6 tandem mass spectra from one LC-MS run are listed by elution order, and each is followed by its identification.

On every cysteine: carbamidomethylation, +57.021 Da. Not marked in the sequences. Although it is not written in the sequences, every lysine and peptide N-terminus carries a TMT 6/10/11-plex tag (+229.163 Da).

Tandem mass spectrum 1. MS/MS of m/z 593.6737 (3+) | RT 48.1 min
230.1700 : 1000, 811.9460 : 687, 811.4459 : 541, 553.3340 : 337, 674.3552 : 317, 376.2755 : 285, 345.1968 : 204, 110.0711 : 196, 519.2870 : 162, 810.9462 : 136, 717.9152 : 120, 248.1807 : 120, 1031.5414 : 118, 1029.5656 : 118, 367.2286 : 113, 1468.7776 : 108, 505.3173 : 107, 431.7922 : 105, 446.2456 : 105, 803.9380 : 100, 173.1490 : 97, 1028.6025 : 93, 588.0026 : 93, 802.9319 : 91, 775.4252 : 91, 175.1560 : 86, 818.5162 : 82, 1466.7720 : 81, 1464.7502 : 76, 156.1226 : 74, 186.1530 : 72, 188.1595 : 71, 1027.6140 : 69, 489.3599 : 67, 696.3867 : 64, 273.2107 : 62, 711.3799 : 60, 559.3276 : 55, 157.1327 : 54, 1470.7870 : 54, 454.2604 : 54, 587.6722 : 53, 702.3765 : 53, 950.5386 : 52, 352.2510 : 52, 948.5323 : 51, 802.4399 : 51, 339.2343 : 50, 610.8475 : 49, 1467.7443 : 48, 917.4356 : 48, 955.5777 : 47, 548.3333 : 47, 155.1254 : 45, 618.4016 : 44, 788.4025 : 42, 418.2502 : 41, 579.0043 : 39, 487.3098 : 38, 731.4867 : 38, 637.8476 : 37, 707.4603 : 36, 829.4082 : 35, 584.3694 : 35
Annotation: 376.28 (y1), 505.32 (y2), 431.79 (y3++), 553.33 (y5++), 610.85 (y6++), 717.92 (y8++), 345.20 (b1), 446.25 (b2), 559.33 (b3), 674.36 (b4), 788.40 (b5), 917.44 (b6), 637.85 (b7++), 702.38 (b8++), 487.31 (y2-H2O), 418.25 (a2), 587.67 (p-H2O+++), 588.00 (p-NH3+++), 230.17 (cleaved tag)
Peptide call: DTLDNEKEK
Chance of being right: 0.99
Molecular formula: C68[13C]12H134N15[15N]3O26

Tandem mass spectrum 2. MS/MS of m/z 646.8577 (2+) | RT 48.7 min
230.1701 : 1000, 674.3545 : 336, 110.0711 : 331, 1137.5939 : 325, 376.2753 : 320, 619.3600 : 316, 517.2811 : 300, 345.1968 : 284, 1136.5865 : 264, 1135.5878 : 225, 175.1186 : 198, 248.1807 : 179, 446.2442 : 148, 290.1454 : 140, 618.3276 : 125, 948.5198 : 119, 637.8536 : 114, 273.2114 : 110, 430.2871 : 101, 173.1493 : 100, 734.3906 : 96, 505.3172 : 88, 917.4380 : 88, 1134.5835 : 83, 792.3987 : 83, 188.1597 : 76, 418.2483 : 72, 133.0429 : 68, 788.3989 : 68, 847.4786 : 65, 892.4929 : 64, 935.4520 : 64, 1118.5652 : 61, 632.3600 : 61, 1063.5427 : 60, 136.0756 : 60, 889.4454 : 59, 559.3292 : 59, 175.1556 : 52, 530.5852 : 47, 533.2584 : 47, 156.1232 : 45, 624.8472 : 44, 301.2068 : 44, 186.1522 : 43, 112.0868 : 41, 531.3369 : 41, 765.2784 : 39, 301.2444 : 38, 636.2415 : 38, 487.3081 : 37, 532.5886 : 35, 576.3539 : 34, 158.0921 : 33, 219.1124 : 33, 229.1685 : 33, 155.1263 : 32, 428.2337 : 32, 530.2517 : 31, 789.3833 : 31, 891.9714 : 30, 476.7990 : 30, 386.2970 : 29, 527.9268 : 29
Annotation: 376.28 (y1), 505.32 (y2), 619.36 (y3), 734.39 (y4), 847.48 (y5), 948.52 (y6), 345.20 (b1), 446.24 (b2), 559.33 (b3), 674.35 (b4), 788.40 (b5), 917.44 (b6), 487.31 (y2-H2O), 428.23 (b2-H2O), 418.25 (a2), 531.34 (a3), 889.45 (a6), 637.85 (p-H2O++), 230.17 (cleaved tag)
Peptide call: DTLDNEK
Chance of being right: 0.99
Molecular formula: C49[13C]8H95N11[15N]2O20

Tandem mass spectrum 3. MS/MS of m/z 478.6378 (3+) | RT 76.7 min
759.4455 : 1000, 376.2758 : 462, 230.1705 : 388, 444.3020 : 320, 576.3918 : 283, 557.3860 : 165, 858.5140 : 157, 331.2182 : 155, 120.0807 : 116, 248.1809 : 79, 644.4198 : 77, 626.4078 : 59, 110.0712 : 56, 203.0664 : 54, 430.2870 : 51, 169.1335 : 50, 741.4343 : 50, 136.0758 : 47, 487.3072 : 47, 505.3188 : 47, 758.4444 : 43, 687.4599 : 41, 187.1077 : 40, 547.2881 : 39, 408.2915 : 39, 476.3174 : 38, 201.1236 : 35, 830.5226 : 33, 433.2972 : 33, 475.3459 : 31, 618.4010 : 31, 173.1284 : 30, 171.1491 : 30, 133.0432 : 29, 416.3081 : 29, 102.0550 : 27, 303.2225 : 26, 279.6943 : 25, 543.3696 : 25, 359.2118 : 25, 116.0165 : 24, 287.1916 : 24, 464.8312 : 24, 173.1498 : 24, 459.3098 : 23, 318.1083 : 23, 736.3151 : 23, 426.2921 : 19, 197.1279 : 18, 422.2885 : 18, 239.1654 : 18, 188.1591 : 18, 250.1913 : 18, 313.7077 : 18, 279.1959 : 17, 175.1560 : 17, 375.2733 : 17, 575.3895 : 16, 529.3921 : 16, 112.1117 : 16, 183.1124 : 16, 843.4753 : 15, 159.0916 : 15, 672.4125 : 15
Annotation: 376.28 (y1), 239.17 (y2++), 576.39 (y3), 331.22 (b1), 444.30 (b2), 557.39 (b3), 644.42 (b4), 759.45 (b5), 858.51 (b6), 459.31 (y2-H2O), 279.69 (y3-H2O++), 426.29 (b2-H2O), 626.41 (b4-H2O), 741.43 (b5-H2O), 303.22 (a1), 416.31 (a2), 529.39 (a3), 830.52 (a6), 173.13 (internal LS-CO), 183.11 (internal LS-H2O), 201.12 (internal LS), 203.07 (internal SD), 230.17 (cleaved tag)
Peptide call: TLLSDVVTK
Chance of being right: 0.99
Molecular formula: C59[13C]8H118N12[15N]2O19

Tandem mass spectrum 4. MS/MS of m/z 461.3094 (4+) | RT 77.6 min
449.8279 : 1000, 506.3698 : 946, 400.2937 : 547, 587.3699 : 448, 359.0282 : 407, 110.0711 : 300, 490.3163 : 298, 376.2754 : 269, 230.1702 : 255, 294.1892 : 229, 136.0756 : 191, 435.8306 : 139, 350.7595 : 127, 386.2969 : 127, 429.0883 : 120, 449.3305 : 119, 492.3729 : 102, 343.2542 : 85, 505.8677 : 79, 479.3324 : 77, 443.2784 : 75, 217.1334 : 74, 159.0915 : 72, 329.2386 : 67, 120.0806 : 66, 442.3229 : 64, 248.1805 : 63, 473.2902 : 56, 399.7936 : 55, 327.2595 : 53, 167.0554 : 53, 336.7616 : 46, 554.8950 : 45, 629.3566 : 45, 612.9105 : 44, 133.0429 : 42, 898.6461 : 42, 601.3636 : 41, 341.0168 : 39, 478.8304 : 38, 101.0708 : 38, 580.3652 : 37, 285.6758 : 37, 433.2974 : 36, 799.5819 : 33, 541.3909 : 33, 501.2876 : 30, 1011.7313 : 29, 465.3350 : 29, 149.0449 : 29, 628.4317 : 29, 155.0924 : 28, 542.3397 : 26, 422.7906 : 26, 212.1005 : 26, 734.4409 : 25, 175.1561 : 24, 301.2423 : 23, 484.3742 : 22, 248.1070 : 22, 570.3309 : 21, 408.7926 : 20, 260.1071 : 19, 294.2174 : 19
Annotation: 376.28 (y1), 490.32 (y2), 587.37 (y3), 294.19 (y3++), 734.44 (y4), 294.22 (b1++), 350.76 (b2++), 799.58 (b3), 400.29 (b3++), 898.65 (b4), 449.83 (b4++), 1011.73 (b5), 506.37 (b5++), 554.90 (b6++), 628.43 (b7++), 473.29 (y2-NH3), 285.68 (y3-NH3++), 120.08 (Imm-F), 230.17 (cleaved tag)
Peptide call: KLVVLPFPNK
Chance of being right: 0.99
Molecular formula: C81[13C]12H155N16[15N]3O18; Protein match: Fetuin B (FETUB, A0A8C0NZ33); Location: 355-364

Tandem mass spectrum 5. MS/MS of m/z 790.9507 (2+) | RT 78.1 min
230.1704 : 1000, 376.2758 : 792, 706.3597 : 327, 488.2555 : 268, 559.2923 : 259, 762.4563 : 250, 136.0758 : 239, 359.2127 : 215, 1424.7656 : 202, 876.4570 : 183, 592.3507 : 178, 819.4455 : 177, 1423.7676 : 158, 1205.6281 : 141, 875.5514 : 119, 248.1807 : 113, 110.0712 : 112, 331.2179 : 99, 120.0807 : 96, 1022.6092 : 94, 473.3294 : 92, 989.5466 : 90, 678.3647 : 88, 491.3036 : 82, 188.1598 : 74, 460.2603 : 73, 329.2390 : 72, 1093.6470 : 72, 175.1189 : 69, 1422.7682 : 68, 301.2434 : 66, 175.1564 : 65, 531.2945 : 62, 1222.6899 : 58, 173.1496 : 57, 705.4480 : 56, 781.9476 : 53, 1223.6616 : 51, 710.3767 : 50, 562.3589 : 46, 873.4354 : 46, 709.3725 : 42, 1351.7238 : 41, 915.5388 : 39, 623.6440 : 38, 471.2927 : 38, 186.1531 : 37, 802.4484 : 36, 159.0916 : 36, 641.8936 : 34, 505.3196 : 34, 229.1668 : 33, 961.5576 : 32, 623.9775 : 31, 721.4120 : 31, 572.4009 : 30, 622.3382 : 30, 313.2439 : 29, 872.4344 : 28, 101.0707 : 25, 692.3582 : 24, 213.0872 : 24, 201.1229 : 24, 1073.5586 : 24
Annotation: 376.28 (y1), 491.30 (y2), 592.35 (y3), 762.46 (y5), 1022.61 (y7), 1093.65 (y8), 1222.69 (y9), 359.21 (b1), 488.26 (b2), 559.29 (b3), 706.36 (b4), 819.45 (b5), 989.55 (b7), 1205.63 (b9), 331.22 (a1), 460.26 (a2), 531.29 (a3), 678.36 (a4), 961.56 (a7), 781.95 (p-H2O++), 120.08 (Imm-F), 230.17 (cleaved tag)
Peptide call: EEAFLGITDK
Chance of being right: 0.99
Molecular formula: C66[13C]8H119N13[15N]2O22

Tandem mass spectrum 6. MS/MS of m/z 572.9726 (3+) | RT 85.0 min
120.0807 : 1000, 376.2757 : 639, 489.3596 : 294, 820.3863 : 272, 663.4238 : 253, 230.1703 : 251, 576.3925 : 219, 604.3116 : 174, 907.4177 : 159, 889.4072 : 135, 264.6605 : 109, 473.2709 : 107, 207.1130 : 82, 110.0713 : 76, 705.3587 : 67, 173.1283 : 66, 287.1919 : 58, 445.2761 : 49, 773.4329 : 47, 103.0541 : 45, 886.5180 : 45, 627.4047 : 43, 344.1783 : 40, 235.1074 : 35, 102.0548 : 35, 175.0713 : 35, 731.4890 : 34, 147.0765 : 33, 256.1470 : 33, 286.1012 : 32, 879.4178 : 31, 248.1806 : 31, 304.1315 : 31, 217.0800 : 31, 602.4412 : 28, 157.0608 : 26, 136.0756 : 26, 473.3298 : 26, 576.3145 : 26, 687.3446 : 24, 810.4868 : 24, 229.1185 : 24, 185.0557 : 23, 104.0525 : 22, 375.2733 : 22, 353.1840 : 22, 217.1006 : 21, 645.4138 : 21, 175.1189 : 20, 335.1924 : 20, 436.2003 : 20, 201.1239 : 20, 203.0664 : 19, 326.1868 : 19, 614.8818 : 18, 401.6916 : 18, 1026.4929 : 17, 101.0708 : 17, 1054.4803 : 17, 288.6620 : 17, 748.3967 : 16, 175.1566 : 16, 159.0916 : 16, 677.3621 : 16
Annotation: 376.28 (y1), 489.36 (y2), 576.39 (y3), 663.42 (y4), 810.49 (y5), 287.19 (b1), 473.27 (b2), 604.31 (b3), 705.36 (b4), 820.39 (b5), 907.42 (b6), 1054.48 (b7), 645.41 (y4-H2O), 687.34 (b4-H2O), 889.41 (b6-H2O), 445.28 (a2), 576.31 (a3), 677.36 (a4), 879.42 (a6), 1026.49 (a7), 147.08 (internal SS-CO), 157.06 (internal SS-H2O), 173.13 (internal SL-CO), 175.07 (internal SS), 185.06 (internal DS-H2O), 201.12 (internal SL), 203.07 (internal DS), 207.11 (internal SF-CO), 217.08 (internal TD), 235.11 (internal SF), 104.05 (Imm-M), 120.08 (Imm-F), 159.09 (Imm-W), 230.17 (cleaved tag)
Peptide call: GWMTDSFSSLK
Chance of being right: 0.99
Molecular formula: C72[13C]8H123N15[15N]2O22S; Protein match: Apolipoprotein C-III (APOC3, P12279); Location: 61-71

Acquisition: Source species: Canis lupus. enzyme=trypsin. What were the spectra measured on? Q Exactive.